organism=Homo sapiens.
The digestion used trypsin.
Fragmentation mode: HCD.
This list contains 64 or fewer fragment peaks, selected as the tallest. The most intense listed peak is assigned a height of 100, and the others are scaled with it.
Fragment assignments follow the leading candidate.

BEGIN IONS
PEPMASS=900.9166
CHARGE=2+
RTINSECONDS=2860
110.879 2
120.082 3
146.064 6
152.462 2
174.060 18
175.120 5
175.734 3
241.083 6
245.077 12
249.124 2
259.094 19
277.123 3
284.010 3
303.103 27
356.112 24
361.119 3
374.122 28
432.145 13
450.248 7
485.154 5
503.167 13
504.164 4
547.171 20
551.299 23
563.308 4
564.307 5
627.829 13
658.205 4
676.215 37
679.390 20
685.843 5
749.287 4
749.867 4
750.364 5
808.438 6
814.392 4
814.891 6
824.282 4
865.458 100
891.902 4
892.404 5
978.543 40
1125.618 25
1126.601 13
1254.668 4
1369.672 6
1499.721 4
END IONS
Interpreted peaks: y1 +R at 175.12, y3 +FQ at 450.25, y4 +T at 551.30, y5 +K at 679.39, y6 +E at 808.44, y7 +G at 865.46, y8 +I at 978.54, y9 +F at 1125.62, y9^2 at 563.31, y10 +E at 1254.67, y10^2 at 627.83, y11 +D at 1369.67, y12^2 +E at 749.87, y13^2 +E at 814.39, b1 +[Acetyl]-M at 174.06, b2 +E at 303.10, b3 +E at 432.15, b4 +D at 547.17, b5 +E at 676.22, b5-H2O at 658.21, a1 at 146.06, precursor-H2O^2 at 891.90, precursor-NH3^2 at 892.40, internal EE-H2O at 241.08, internal ED at 245.08, internal TF at 249.12, internal EE at 259.09, internal EED-H2O at 356.11, internal EED at 374.12, internal EEDE at 503.17, imm F at 120.08, y12^2 13C at 750.36, y13^2 13C at 814.89
Ranking:
1. [Acetyl]-MEEDEFIGEKTFQR [near certain, 99%]
Modified residues: acetylation on the N-terminus
Calculated mass: 1799.8036 Da
Bonds covered: 12 of 13
From protein: Ubiquitin-like-conjugating enzyme ATG10 (ATG10, Q9H0Y0)
Position in protein: 1-14
Neutral mass: 1799.819 Da
Order taken from the database: F12-Q13